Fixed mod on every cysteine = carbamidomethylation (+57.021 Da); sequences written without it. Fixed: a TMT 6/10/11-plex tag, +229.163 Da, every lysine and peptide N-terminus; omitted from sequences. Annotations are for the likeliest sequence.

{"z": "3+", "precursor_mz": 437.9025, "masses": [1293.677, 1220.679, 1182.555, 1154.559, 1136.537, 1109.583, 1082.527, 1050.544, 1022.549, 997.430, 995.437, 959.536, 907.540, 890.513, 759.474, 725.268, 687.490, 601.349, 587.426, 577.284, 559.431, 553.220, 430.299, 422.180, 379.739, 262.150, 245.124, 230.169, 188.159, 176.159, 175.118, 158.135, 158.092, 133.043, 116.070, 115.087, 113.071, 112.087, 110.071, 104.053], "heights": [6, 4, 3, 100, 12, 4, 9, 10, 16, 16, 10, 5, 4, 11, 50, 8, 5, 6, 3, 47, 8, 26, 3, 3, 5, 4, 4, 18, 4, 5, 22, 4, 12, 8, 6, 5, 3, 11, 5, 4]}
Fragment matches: 104.05 -> immonium M | 112.09 -> immonium R-NH3 | 133.04 -> immonium C(cam) | 158.09 -> y1-NH3 | 175.12 -> y1 | 230.17 -> cleaved tag | 245.12 -> y2-NH3 | 262.15 -> y2 | 422.18 -> y3 | 553.22 -> y4 | 559.43 -> a1 | 587.43 -> b1 | 725.27 -> y6 | 759.47 -> b3 | 890.51 -> b4 | 1022.55 -> a5 | 1050.54 -> b5
Peptide matches:
  KGDMCSR - high, 99%
Error: +1.2 ppm
Matched intensity: 45%
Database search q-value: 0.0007
Protein: WAP domain-containing protein (NEMVEDRAFT_v1g113727, A7SCV5)
Position in protein: 128-134
Neutral mass: 1310.686 Da
Residues the ladder does not order: G2-D3

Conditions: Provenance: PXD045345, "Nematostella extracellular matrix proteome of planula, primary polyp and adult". The analysed material came from Nematostella vectensis. The enzyme used for digestion was trypsin. Instrument | Q Exactive.